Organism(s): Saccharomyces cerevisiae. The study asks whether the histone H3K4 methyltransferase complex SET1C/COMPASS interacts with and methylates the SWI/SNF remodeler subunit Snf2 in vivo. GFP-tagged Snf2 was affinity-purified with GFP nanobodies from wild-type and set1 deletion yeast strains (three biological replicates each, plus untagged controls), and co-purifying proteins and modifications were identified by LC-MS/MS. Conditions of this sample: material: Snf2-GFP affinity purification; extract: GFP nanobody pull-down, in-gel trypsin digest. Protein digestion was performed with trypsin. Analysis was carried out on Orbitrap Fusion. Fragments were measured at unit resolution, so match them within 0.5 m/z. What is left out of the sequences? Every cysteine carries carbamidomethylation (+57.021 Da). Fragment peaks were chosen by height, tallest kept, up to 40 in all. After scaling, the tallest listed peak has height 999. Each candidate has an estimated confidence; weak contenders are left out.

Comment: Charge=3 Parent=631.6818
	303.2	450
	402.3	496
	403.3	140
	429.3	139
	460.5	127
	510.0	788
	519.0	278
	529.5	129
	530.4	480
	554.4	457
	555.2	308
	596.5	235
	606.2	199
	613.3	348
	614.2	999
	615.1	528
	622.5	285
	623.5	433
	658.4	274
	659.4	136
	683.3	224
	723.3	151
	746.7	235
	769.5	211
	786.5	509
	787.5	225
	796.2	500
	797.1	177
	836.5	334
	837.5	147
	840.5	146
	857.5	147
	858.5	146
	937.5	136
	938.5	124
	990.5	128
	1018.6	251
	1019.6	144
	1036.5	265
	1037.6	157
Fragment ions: {"y2": 303.2, "y3": 402.3, "y4": 530.4, "y5": 658.4, "y6": 786.5, "y7": 857.5, "y7^2": 429.3, "y9^2": 529.5, "b7": 723.3, "b8": 836.5, "b9": 937.5, "b10": 1036.5, "b10^2": 519.0, "b11^2": 554.4, "b14^2": 746.7, "b15^2": 796.2, "y7-17": 840.5, "b9-18^2": 460.5, "b10-18": 1018.6, "b10-18^2": 510.0, "y3 13C": 403.3, "y5 13C": 659.4, "y6 13C": 787.5, "b8 13C": 837.5, "b10-18 13C": 1019.6, "b10 13C": 1037.6}
Proposed sequence: NPQVVNAITVAQQQVQR 0.99
Chemical formula: C80H137N27O26 | Monoisotopic mass: 1892.0228 Da | Explained intensity: 62% | Bond coverage: 9 of 16 | From protein: SWI/SNF chromatin-remodeling complex subunit SNF5 (SNF5, P18480) | Order not fixed by the main ion series: N1-A7, Q16-R17